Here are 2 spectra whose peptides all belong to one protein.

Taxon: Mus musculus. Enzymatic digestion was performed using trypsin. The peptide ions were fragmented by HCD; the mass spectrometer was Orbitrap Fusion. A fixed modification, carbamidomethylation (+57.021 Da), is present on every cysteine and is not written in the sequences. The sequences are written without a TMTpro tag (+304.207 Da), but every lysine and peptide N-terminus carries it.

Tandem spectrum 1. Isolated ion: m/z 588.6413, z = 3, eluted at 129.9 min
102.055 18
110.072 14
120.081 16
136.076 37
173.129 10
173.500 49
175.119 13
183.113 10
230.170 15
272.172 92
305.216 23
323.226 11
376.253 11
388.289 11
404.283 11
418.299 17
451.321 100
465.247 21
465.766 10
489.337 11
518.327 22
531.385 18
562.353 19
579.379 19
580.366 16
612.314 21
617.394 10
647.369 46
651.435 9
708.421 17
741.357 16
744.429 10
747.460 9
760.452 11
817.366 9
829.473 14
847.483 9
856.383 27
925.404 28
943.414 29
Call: CFEDSLEQK
Estimated confidence: 99%
Marked peaks: 451.321 y1; 579.379 y2; 708.421 y3; 465.247 b1; 612.314 b2; 741.357 b3; 856.383 b4; 943.414 b5; 562.353 y2-NH3; 925.404 b5-H2O; 102.055 immonium E; 120.081 immonium F; 305.216 cleaved tag
Probable second peptide in the scan: VNEISVEVDSDPR [z=3] - 175.119 y1; 272.172 y2; 518.327 b2; 647.369 b3; 760.452 b4; 817.366 y7; 847.483 b5

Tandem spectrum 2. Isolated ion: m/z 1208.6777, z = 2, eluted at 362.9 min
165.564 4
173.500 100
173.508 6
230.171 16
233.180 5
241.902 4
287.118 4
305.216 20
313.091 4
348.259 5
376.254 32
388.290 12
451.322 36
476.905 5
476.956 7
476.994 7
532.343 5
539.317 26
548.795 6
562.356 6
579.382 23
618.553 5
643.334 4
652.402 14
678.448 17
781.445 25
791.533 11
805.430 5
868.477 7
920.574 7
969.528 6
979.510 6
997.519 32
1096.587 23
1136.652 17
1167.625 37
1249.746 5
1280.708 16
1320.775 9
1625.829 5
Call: AYLESEVAISEELVQK
Estimated confidence: 99%
Marked peaks: 451.322 y1; 579.382 y2; 678.448 y3; 791.533 y4; 920.574 y5; 1136.652 y7; 1249.746 y8; 1320.775 y9; 376.254 b1; 539.317 b2; 652.402 b3; 781.445 b4; 868.477 b5; 997.519 b6; 1096.587 b7; 1167.625 b8; 1280.708 b9; 1625.829 b12; 562.356 y2-NH3; 979.510 b6-H2O; 348.259 a1; 969.528 a6; 305.216 cleaved tag

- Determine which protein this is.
  Reticulon-4 (Rtn4, Q99P72).

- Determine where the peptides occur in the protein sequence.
  CFEDSLEQK (404-412), AYLESEVAISEELVQK (1045-1060).

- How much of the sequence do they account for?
  25 of 1162 residues, which is 2%.